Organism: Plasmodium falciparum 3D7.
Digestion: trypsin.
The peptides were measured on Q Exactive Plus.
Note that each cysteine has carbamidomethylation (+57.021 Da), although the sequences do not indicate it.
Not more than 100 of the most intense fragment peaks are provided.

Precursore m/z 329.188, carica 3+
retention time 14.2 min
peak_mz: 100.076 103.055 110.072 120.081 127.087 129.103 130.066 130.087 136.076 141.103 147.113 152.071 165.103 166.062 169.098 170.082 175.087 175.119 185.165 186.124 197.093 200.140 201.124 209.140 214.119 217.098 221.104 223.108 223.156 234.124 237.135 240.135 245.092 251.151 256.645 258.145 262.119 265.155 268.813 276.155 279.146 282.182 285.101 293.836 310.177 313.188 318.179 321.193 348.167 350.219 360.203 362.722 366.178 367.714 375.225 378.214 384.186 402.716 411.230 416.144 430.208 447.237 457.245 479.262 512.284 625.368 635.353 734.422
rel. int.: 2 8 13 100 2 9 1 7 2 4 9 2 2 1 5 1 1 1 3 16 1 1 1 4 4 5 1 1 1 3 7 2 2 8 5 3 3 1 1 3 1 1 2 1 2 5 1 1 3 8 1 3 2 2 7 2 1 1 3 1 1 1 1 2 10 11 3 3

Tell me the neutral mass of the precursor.
In daltons, 984.542, from (m/z − 1.00728) × 3.

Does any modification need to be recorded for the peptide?
No reportable modification.

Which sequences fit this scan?
FNVLHVEK [99%]

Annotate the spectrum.
m/z 147.113: y1
m/z 276.155: y2
m/z 375.225: y3
m/z 512.284: y4
m/z 256.645: y4++
m/z 625.368: y5
m/z 313.188: y5++
m/z 362.722: y6++
m/z 262.119: b2
m/z 129.103: y1-H2O
m/z 130.087: y1-NH3
m/z 258.145: y2-H2O
m/z 130.066: y2-NH3++
m/z 411.230: y7-NH3++
m/z 245.092: b2-NH3
m/z 457.245: b4-NH3
m/z 234.124: a2
m/z 186.124: internal NV-CO
m/z 209.140: internal HV-CO
m/z 214.119: internal NV
m/z 223.156: internal LH-CO
m/z 237.135: internal HV
m/z 251.151: internal LH
m/z 348.167: internal HVE-H2O
m/z 350.219: internal VLH
m/z 366.178: internal HVE
m/z 479.262: internal LHVE
m/z 110.072: Imm-H
m/z 120.081: Imm-F

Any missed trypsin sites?
Count: 0.

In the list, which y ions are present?
y1, y2, y3, y4, y5 and y6.